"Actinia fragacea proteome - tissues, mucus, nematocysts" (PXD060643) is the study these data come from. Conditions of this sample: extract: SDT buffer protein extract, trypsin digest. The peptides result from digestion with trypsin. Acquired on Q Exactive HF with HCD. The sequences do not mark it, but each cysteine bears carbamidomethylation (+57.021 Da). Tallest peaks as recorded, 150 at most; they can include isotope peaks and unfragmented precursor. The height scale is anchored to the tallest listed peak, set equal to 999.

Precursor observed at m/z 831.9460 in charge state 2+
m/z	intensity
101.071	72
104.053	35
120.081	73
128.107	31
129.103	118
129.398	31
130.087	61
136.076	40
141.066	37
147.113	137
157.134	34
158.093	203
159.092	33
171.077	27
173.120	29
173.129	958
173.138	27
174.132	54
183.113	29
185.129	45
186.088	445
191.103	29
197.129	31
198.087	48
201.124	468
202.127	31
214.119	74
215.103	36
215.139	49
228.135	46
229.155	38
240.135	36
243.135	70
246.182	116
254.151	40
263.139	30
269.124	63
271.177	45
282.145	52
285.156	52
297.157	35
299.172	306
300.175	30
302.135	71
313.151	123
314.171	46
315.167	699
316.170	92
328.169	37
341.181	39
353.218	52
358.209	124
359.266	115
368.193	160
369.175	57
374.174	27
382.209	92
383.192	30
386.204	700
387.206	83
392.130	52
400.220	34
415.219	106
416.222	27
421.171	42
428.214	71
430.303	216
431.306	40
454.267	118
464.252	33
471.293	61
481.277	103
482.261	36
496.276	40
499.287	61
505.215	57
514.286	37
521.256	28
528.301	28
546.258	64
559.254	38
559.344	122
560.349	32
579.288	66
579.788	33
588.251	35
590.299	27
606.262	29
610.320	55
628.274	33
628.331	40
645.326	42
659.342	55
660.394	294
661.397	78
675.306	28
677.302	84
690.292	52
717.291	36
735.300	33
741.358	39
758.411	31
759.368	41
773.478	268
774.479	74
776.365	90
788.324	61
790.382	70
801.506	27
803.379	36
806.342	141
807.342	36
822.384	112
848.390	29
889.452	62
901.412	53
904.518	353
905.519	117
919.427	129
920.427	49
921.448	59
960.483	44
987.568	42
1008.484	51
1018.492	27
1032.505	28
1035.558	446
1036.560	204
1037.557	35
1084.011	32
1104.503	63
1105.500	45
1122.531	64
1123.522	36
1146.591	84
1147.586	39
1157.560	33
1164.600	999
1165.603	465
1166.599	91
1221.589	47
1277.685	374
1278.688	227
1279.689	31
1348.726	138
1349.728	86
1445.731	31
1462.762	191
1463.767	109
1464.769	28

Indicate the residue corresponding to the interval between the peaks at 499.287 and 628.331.
The distance between the peaks is 129.044, which fits the residue mass of glutamate (E), 129.043.

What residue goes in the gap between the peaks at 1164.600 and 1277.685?
Gap of 113.085 observed, consistent with residue mass 113.084 for leucine or isoleucine (L/I).

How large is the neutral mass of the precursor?
1661.877 Da, found by subtracting 1.00728 from the m/z and multiplying the difference by 2.

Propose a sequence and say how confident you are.
- TVNAIEMMITEALVK: 99%

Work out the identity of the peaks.
147.113 y1
246.182 y2
359.266 y3
430.303 y4
559.344 y5
660.394 y6
773.478 y7
904.518 y8
1035.558 y9
1164.600 y10
1277.685 y11
1348.726 y12
1462.762 y13
201.124 b2
315.167 b3
386.204 b4
499.287 b5
628.331 b6
759.368 b7
129.103 y1-H2O
130.087 y1-NH3
229.155 y2-NH3
1146.591 y10-H2O
1445.731 y13-NH3
183.113 b2-H2O
297.157 b3-H2O
368.193 b4-H2O
369.175 b4-NH3
481.277 b5-H2O
482.261 b5-NH3
610.320 b6-H2O
741.358 b7-H2O
173.129 a2
358.209 a4
471.293 a5
157.134 internal AI-CO
158.093 internal NA-CO
185.129 internal AI
186.088 internal NA
197.129 internal IT-H2O
214.119 internal VN
215.139 internal IT
243.135 internal IE
285.156 internal VNA
299.172 internal NAI
302.135 internal TEA
314.171 internal AIE
374.174 internal IEM
392.130 internal EMM
415.219 internal ITEA
428.214 internal NAIE
505.215 internal IEMM
104.053 immonium M
174.132 a2 isotope
202.127 b2 isotope
300.175 internal NAI isotope
316.170 b3 isotope
387.206 b4 isotope
416.222 internal ITEA isotope
431.306 y4 isotope
560.349 y5 isotope
661.397 y6 isotope
774.479 y7 isotope
905.519 y8 isotope
1036.560 y9 isotope
1037.557 y9 2nd isotope
1147.586 y10-H2O isotope
1165.603 y10 isotope
1166.599 y10 2nd isotope
1278.688 y11 isotope
1279.689 y11 2nd isotope
1349.728 y12 isotope
1463.767 y13 isotope
1464.769 y13 2nd isotope

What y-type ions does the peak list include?
y1, y2, y3, y4, y5, y6, y7, y8, y9, y10, y11, y12 and y13.

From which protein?
Deoxynucleoside triphosphate triphosphohydrolase SAMHD1-like isoform X1 (LOC116299486, A0A6P8I5Y8, Actinia tenebrosa), residues 272 to 286 (not unique: other genes encoding it, 1).

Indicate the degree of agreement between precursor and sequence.
Compared with the calculated m/z (831.9439), the error amounts to +2.5 ppm.